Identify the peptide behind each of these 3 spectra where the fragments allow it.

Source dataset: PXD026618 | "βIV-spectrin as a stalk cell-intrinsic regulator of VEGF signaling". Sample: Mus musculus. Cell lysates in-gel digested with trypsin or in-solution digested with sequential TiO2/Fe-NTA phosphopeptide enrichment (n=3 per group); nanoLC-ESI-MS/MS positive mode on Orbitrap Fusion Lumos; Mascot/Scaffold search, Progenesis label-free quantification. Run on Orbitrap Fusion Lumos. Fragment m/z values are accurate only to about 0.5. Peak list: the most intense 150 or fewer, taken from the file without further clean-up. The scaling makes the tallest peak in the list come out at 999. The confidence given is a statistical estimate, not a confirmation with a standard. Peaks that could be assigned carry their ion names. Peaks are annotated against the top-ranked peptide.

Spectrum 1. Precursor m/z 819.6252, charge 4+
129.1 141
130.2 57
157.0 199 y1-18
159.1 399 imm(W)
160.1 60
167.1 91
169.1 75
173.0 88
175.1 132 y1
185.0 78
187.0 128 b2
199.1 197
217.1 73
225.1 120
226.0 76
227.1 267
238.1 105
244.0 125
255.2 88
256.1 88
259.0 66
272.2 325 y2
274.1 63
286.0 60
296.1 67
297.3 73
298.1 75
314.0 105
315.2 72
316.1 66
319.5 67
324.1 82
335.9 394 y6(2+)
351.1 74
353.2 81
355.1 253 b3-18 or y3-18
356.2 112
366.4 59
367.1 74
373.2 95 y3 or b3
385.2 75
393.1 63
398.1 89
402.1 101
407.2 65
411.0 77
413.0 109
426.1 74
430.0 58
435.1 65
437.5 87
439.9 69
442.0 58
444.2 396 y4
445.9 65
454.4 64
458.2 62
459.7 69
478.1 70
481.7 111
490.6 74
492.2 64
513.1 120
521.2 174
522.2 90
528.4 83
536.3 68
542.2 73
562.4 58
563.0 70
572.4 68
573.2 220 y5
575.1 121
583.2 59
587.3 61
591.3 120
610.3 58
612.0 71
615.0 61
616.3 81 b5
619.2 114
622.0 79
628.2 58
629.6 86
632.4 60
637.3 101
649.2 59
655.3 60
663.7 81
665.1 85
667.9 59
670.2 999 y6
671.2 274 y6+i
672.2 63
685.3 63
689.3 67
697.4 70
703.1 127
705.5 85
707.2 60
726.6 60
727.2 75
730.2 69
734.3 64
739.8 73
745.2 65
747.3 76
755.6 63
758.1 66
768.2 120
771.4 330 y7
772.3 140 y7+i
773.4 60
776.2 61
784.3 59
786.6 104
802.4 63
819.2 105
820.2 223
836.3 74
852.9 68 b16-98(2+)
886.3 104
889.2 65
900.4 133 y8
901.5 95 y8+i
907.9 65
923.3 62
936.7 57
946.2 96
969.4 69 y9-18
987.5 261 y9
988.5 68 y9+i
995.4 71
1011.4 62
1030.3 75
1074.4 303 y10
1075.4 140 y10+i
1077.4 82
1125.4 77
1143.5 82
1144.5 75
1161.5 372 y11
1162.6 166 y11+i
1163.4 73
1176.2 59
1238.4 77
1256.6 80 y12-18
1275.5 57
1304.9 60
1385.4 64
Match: VSWENPS(ph)PEKPSAPESAQLSSSETPEATPR, 35%; VSWENPSPEKPSAPES(ph)AQLSSSETPEATPR, 35%; VSWENPSPEKPS(ph)APESAQLSSSETPEATPR, 15%; anything else, 15%
Source protein: Pleckstrin homology domain-containing family O member 2 (Plekho2, Q8K124)
Precursor neutral mass: 3274.472 Da

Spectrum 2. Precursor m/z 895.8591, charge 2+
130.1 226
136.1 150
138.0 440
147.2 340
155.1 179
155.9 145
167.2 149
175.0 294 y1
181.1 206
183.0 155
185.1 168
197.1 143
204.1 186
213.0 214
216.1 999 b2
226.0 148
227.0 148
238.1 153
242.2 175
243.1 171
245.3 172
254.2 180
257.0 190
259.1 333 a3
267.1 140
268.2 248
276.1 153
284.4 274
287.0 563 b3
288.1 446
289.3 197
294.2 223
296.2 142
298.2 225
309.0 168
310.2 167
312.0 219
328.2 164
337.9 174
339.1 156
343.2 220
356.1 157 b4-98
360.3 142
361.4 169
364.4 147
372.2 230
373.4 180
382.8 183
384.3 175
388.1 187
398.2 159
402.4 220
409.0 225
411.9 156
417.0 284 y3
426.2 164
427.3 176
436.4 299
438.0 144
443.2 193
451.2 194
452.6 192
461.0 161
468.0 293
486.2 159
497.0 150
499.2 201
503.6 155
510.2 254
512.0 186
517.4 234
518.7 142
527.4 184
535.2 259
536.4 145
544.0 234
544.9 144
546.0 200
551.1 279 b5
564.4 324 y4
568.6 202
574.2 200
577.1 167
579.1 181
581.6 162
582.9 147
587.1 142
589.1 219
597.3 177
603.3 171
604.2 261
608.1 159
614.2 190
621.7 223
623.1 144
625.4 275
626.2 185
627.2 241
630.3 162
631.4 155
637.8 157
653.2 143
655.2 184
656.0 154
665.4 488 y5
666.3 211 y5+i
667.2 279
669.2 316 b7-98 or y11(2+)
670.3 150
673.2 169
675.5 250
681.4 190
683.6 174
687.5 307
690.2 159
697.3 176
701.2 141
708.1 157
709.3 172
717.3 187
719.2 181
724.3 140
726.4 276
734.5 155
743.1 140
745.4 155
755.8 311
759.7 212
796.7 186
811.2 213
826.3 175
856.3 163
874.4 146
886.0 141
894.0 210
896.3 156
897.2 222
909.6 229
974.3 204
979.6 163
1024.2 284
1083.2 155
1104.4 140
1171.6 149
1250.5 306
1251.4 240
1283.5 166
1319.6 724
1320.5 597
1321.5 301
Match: SQAS(ph)PSEDEDTFELR, 65%; SQASPS(ph)EDEDTFELR, 30%
Source protein: BTB/POZ domain-containing adapter for CUL3-mediated RhoA degradation protein 2 (Tnfaip1, O70479)
Precursor neutral mass: 1789.704 Da

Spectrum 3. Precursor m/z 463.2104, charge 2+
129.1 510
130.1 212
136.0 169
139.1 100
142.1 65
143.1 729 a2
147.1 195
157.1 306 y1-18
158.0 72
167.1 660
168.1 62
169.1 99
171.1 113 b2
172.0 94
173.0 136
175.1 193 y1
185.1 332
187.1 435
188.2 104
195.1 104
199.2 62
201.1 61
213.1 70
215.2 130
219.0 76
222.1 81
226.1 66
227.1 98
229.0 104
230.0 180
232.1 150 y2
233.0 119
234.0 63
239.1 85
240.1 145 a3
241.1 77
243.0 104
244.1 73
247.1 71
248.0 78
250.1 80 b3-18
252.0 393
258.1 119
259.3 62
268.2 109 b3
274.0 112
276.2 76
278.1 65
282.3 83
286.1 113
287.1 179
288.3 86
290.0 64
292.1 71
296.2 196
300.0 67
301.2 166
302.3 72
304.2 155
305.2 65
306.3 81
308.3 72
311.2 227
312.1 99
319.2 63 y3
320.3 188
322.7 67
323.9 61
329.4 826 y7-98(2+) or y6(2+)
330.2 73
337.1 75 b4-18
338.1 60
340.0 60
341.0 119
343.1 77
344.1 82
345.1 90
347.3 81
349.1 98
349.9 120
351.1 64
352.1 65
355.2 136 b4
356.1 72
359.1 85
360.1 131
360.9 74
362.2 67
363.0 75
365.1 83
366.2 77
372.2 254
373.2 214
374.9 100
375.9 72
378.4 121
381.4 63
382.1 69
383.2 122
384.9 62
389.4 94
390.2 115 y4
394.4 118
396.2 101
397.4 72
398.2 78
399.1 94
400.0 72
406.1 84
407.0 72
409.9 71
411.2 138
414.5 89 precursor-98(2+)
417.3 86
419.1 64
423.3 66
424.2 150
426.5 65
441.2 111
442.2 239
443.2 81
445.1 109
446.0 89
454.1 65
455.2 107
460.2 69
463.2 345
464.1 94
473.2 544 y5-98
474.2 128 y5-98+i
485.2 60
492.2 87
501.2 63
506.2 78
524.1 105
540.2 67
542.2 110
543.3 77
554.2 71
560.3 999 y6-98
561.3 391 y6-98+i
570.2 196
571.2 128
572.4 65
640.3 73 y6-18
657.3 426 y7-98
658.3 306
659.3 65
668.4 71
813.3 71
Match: GLPST(ph)ASGR, 85%; GLPSTAS(ph)GR, 15%
Intensity explained: 28%
Bond coverage: 7 of 8
Source protein: Casein kinase I isoform delta (Csnk1d, Q9DC28)
Precursor neutral mass: 924.406 Da
Residues the ladder does not order: G1-L2